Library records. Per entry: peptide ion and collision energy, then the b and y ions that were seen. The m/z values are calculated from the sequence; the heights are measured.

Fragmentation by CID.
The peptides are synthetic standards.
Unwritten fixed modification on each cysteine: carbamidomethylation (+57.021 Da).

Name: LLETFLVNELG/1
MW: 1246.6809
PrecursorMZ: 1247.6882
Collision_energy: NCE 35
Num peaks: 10
604.334 3 b5
644.361 3 y6
717.418 13 b6
791.430 2 y7
816.487 35 b7
892.477 3 y8
930.529 13 b8
1021.520 2 y9
1059.572 90 b9
1172.656 100 b10

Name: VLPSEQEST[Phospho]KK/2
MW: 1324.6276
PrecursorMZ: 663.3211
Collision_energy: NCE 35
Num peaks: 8
213.160 2 b2
508.718 25 y8^2
543.254 1 y4
557.245 100 y9^2
654.346 7 b6
783.388 2 b7
1016.430 2 y8
1113.482 10 y9

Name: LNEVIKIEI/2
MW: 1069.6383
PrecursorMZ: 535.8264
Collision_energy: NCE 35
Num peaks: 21
228.134 10 b2
261.145 5 y2
308.207 2 y5^2
349.216 2 b6^2
357.177 10 b3
357.742 2 y6^2
374.229 4 y3
405.758 4 b7^2
422.263 5 y7^2
456.245 29 b4
470.279 100 b8^2
479.284 53 y8^2
502.324 12 y4
569.329 5 b5
615.408 18 y5
697.424 4 b6
714.476 10 y6
810.508 13 b7
843.519 21 y7
939.551 21 b8
957.562 4 y8

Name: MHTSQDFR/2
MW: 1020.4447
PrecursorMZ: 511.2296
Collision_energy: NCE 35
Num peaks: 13
175.119 8 y1
269.107 77 b2
322.187 31 y2
370.154 12 b3
437.214 15 y3
445.709 23 y7^2
457.186 4 b4
565.273 4 y4
652.305 27 y5
700.272 19 b6
753.353 100 y6
847.340 8 b7
890.411 4 y7

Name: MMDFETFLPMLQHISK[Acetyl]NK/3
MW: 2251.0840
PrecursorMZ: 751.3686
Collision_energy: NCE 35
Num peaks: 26
263.088 6 b2
378.115 9 b3
431.261 2 y3
505.293 3 y8^2
518.293 3 y4
525.184 6 b4
570.813 2 y9^2
619.340 40 y10^2
631.377 3 y5
654.226 6 b5
675.882 30 y11^2
768.436 3 y6
799.940 39 y13^2
864.461 35 y14^2
902.342 5 b7
911.422 3 b15^2
937.995 11 y15^2
995.509 100 y16^2
996.475 34 b16^2
1009.579 10 y8
1015.426 5 b8
1053.496 6 b17^2
1061.029 22 y17^2
1112.479 1 b9
1237.672 4 y10
1356.604 3 b11

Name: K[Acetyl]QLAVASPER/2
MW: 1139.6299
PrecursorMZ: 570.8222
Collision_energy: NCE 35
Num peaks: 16
175.119 2 y1
299.171 49 b2
370.719 1 b7^2
401.214 43 y3
412.255 45 b3
483.293 30 b4
488.246 52 y4
559.283 88 y5
582.361 19 b5
653.398 22 b6
658.352 57 y6
729.389 70 y7
740.430 17 b7
842.473 100 y8
966.525 3 b9
970.532 4 y9

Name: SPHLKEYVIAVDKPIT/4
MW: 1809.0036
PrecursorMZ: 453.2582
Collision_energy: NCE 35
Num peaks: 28
287.166 2 y5^2
336.700 19 y6^2
356.534 2 b9^3
372.219 5 y7^2
380.213 17 b10^3
413.236 14 b11^3
428.761 3 y8^2
435.235 5 b4
458.297 2 y4
477.756 12 b8^2
478.295 8 y9^2
494.277 2 b13^3
526.628 11 b14^3
534.298 16 b9^2
542.647 3 y14^3
563.330 2 b5
564.322 100 b15^3
569.816 66 b10^2
573.324 40 y5
574.998 3 y15^3
619.351 8 b11^2
624.348 2 y11^2
672.393 9 y6
676.864 2 b12^2
740.912 3 b13^2
743.430 4 y7
744.937 2 y13^2
789.438 3 b14^2

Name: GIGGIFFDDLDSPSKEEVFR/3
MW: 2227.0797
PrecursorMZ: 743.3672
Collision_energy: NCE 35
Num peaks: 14
285.156 3 b4
398.240 8 b5
539.780 6 y9^2
545.308 4 b6
653.836 1 y11^2
692.377 2 b7
711.349 2 y12^2
768.862 8 y13^2
842.397 26 y14^2
915.931 100 y15^2
972.473 10 y16^2
1000.984 9 y17^2
1029.494 81 y18^2
1150.542 1 b11